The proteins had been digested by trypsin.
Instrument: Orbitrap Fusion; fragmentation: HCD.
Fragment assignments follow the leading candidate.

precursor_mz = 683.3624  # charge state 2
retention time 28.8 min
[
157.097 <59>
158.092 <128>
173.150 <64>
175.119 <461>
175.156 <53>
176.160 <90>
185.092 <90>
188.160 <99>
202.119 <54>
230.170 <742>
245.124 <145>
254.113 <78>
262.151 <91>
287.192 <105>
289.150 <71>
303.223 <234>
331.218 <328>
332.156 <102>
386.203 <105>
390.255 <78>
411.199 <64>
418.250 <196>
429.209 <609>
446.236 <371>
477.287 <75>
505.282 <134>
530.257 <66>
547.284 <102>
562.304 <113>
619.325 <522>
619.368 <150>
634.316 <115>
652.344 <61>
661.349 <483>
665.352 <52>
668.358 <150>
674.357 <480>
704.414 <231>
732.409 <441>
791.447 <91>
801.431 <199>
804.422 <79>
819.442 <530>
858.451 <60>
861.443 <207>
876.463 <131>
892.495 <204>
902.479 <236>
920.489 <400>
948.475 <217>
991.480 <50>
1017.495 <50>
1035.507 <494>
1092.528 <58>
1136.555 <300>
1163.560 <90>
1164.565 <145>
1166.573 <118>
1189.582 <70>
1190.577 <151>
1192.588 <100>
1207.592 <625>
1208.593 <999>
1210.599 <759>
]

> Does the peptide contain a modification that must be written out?
Yes, the peptide has a TMT 6/10/11-plex tag on the N-terminus.

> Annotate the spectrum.
y1 (175.12); y2 (262.15); y4 (446.24); y5 (547.28); y6 (634.32); y8 (804.42); y9 (861.44); y10 (948.48); y11 (1035.51); b1 (331.22); b2 (418.25); b3 (505.28); b4 (562.30); b5 (619.33); b6 (732.41); b7 (819.44); b8 (920.49); y1-NH3 (158.09); y2-NH3 (245.12); y3-NH3 (332.16); y4-NH3 (429.21); y5-NH3 (530.26); y11-H2O (1017.50); b7-H2O (801.43); b8-H2O (902.48); a1 (303.22); a2 (390.26); a3 (477.29); a6 (704.41); a7 (791.45); a8 (892.50); prec-H2O²⁺ (674.36); PS-CO internal (157.10); PS internal (185.09); whole tag (230.17)

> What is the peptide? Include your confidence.
#1 [+229.1629]-TSSGGLSTPSSR [0.99]

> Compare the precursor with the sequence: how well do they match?
Calculated m/z: 683.3622; error: +0.3 ppm.

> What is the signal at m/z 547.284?
m/z 547.284, ion y5, the last 5 residues (TPSSR), charge 1+.